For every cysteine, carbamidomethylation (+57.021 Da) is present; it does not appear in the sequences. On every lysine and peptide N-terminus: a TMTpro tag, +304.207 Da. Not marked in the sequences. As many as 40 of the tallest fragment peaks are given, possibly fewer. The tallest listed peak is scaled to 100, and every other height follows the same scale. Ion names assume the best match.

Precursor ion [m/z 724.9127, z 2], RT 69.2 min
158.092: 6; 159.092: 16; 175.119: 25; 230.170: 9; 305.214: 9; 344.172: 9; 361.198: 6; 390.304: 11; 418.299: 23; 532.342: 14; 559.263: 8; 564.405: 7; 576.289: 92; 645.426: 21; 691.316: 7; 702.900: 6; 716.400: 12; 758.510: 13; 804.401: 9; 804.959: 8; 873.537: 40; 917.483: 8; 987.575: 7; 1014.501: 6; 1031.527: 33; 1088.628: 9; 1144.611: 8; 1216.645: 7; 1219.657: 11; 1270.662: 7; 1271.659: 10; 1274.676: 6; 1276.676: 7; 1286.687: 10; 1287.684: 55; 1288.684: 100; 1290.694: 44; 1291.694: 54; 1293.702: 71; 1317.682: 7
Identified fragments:
175.119  y1 +R
361.198  y2 +W
576.289  y4 +NT
691.316  y5 +D
804.401  y6 +I
917.483  y7 +I
1031.527  y8 +N
418.299  b1 +I
532.342  b2 +N
645.426  b3 +I
758.510  b4 +I
873.537  b5 +D
987.575  b6 +N
1088.628  b7 +T
158.092  y1-NH3
344.172  y2-NH3
559.263  y4-NH3
1014.501  y8-NH3
390.304  a1
716.400  precursor-NH3++
159.092  imm(W)
305.214  cleaved tag
Putative peptide: INIIDNTWR
Chance of being right: 0.99
Elemental formula: C59[13C]7H106N16[15N]2O18 | Calculated mass: 1447.8108 Da | Error: +0.0 ppm | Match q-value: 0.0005 | Organism: Mus musculus | Measured neutral mass: 1447.811 Da | Order taken from the database: none

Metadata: Species: Mus musculus. The proteins had been digested by trypsin. Acquired with HCD fragmentation.